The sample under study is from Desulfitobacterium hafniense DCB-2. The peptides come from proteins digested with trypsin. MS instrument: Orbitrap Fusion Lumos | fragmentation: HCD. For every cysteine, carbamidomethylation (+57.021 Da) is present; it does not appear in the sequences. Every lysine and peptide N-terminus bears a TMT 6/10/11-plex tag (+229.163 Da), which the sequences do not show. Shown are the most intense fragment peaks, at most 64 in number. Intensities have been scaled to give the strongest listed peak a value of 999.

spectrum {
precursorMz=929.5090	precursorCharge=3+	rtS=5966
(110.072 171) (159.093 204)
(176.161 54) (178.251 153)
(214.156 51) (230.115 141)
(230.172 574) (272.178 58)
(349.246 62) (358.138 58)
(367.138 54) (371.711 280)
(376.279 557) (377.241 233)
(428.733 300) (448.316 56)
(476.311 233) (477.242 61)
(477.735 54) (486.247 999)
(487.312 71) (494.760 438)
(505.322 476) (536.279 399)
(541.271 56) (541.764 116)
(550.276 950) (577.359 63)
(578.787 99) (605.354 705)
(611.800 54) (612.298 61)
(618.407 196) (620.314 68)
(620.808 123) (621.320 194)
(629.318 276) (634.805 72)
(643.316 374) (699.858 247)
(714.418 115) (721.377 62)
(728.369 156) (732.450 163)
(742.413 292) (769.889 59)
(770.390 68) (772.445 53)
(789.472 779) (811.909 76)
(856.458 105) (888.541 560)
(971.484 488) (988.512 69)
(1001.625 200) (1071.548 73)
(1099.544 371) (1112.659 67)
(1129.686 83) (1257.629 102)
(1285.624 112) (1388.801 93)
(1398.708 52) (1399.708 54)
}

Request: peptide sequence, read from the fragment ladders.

Neutral mass 2785.505 Da (precursor m/z 929.5090, 3+).

y ions in order from the C-terminus, measured from water plus a proton (19.018):
y1 376.279: +357.261 = K(+229.16)
y2 505.322: +129.043 = E
y3 618.407: +113.085 = L/I
y4 732.450: +114.043 = N
y5 789.472: +57.022 = G
y6 888.541: +99.069 = V
y7 1001.625: +113.084 = L/I
y8 1129.686: +128.061 = Q
y? 1388.801: +259.115 = a gap that may be C(+57.02) + V, or M + Q (this step gives no order)
MH+ minus the last y ion: 1397.71 = a stretch of undetermined residues

b ions read from the N-terminal end; the starting point is a proton (1.007):
b1 377.241: +376.234 = F with the terminal +229.16
b2 476.311: +99.070 = V
b3 605.354: +129.043 = E
b4 742.413: +137.059 = H
b5 856.458: +114.045 = N
b6 971.484: +115.026 = D
b7 1099.544: +128.060 = Q
b8 1285.624: +186.080 = W
b9 1398.708: +113.084 = L/I

What the steps support is FVEHNDQWL(259.115 Da)QLVGNLEK; they leave the rest open. Each L may be isoleucine.

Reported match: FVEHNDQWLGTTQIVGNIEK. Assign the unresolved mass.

- GTT: calculated 259.117, observed 259.115
Total: 2785.480 Da calculated, 2785.505 Da from the precursor.

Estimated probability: 0.99
Peak assignments: 376.279 (y(1)+), 505.322 (y(2)+), 618.407 (y(3)+), 732.450 (y(4)+), 789.472 (y(5)+), 888.541 (y(6)+), 1001.625 (y(7)+), 1129.686 (y(8)+), 1388.801 (y(11)+), 377.241 (b(1)+), 476.311 (b(2)+), 605.354 (b(3)+), 742.413 (b(4)+), 371.711 (b(4)++), 856.458 (b(5)+), 428.733 (b(5)++), 971.484 (b(6)+), 486.247 (b(6)++), 1099.544 (b(7)+), 550.276 (b(7)++), 1285.624 (b(8)+), 643.316 (b(8)++), 1398.708 (b(9)+), 699.858 (b(9)++), 728.369 (b(10)++), 487.312 (y(2)-H2O+), 772.445 (y(5)-NH3+), 1112.659 (y(8)-NH3+), 477.242 (b(6)-H2O++), 477.735 (b(6)-NH3++), 541.271 (b(7)-H2O++), 541.764 (b(7)-NH3++), 634.805 (b(8)-NH3++), 769.889 (b(11)-H2O++), 349.246 (a(1)+), 448.316 (a(2)+), 577.359 (a(3)+), 714.418 (a(4)+), 1071.548 (a(7)+), 1257.629 (a(8)+), 230.115 (internal TQ), 358.138 (internal NDQ), 367.138 (internal HND), 110.072 (imm(H)), 159.093 (imm(W)), 230.172 (tag ion), 770.390 (b(11)-H2O++ isotope), 1399.708 (b(9)+ isotope)